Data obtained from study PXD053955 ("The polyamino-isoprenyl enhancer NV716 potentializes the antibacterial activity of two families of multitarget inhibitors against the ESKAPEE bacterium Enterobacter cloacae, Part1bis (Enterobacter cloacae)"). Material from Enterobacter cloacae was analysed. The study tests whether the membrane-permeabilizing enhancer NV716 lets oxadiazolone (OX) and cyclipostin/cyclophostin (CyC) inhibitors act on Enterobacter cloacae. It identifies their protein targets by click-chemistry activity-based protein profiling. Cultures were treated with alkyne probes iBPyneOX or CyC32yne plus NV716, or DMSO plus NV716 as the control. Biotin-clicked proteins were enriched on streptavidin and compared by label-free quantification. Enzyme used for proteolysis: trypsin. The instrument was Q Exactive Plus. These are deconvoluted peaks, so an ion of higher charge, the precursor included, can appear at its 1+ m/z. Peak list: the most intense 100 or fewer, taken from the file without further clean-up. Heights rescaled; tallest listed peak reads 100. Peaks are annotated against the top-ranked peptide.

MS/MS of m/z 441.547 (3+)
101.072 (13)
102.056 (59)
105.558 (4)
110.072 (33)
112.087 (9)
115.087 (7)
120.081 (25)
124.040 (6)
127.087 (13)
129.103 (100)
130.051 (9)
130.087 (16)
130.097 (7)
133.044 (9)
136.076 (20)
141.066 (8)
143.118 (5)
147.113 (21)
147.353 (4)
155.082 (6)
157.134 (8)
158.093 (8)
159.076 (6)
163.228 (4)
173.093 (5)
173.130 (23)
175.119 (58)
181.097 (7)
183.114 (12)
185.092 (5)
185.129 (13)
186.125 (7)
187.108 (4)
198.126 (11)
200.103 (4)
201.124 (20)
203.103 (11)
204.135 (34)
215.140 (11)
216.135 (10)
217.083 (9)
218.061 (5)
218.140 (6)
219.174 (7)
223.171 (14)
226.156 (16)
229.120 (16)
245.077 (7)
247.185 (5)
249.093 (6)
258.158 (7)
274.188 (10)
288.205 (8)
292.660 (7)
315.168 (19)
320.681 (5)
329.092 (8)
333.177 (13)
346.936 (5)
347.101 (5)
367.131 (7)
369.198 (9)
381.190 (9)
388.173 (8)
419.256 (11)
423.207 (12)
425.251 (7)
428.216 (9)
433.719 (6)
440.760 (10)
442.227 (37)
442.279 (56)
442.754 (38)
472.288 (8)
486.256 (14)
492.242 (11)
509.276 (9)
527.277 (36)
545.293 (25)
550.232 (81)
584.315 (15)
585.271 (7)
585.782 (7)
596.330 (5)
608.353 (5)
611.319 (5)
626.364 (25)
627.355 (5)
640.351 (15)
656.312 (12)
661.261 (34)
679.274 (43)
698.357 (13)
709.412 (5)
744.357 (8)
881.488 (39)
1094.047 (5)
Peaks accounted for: y1+ at 147.113 | y2+ at 204.135 | y3+ at 333.177 | y5+ at 550.232 | y6+ at 679.274 | b2+ at 216.135 | b5+ at 545.293 | y1-H2O+ at 129.103 | y1-NH3+ at 130.087 | y2-H2O+ at 186.125 | y2-NH3+ at 187.108 | y3-H2O+ at 315.168 | y6-H2O+ at 661.261 | b2-H2O+ at 198.126 | internal-EGC(+57.02)-H2O at 329.092 | internal-EGC(+57.02) at 347.101 | immonium E at 102.056 | immonium C(cam) at 133.044
Likeliest peptide: SKTVEVEGC(+57.02)EGK - confident
PTMs: carbamidomethylation on C9
Elemental formula: C53H91N15O22S
Calculated monoisotopic mass: 1321.6184 Da
Matched intensity: 34%
Backbone bonds with an ion: 7 of 11
Residues the ladder does not order: S1-K2, T3-E5, G8-C9